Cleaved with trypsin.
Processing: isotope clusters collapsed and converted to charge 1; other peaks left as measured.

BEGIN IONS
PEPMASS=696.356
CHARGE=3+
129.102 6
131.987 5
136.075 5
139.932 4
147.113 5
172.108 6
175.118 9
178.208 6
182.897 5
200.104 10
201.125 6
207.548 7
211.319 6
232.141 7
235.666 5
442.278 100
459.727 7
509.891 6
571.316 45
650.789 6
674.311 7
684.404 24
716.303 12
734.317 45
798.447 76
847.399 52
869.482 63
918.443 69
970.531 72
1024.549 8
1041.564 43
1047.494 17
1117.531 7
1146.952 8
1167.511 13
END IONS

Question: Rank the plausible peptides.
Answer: KAAC[+57.0215]DTSLAQATANLEPIGR, probability 99%

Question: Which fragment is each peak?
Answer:
int. AQ-CO	172.11
y1	175.12
int. AQ	200.10
int. SL	201.13
y2	232.14
y4	442.28
b9^2+	459.73
y5	571.32
y6	684.40
b7-H2O	716.30
b7	734.32
y7	798.45
b8	847.40
y8	869.48
b9	918.44
y9	970.53
y10-NH3	1024.55
y10	1041.56
b11	1117.53

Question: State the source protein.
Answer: Guanine nucleotide-binding protein subunit beta-1 (LOC118281899, A0A2H1WJ95, Spodoptera frugiperda), residues 26 to 45 (other genes whose proteins hold it: 1).

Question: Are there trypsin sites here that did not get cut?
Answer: 1, namely after K1.

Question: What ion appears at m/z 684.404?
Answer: mz=684.404; ion=y6; description=the last 6 residues (LEPIGR), charge 1+